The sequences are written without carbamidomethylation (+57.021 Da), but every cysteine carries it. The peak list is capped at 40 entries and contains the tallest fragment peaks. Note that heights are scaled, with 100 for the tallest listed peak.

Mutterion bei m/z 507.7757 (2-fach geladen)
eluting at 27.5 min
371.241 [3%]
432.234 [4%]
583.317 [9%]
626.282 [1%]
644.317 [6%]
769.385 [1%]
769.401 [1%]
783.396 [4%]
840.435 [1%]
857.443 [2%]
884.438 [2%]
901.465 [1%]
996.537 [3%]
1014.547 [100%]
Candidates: {"ITRPDWAR": 0.99}
Mods: none
Molecular formula: C45H71N15O12
Calculated mass: 1013.5407 Da
Precursor mass error: -3.8 ppm
Share of listed intensity explained: 95%
Protein match: TonB1 protein (tonB1, A0A0H3C912)
Organism: Caulobacter vibrioides
Precursor neutral mass: 1013.537 Da
Stretches of unproven order: T2-R3, P4-D5
Peaks accounted for: y3 = 432.23 | y5 = 644.32 | y7 = 901.47 | b3 = 371.24 | b5 = 583.32 | b6 = 769.40 | b7 = 840.44 | y6-NH3 = 783.40 | y7-NH3 = 884.44 | prec = 1014.55

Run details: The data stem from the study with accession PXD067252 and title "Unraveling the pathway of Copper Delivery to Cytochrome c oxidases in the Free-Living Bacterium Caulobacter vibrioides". Taxonomy: Caulobacter vibrioides NA1000. Conditions of this sample: strain: NA1000; material: whole cells. The digest was prepared with trypsin. Spectra from timsTOF Pro.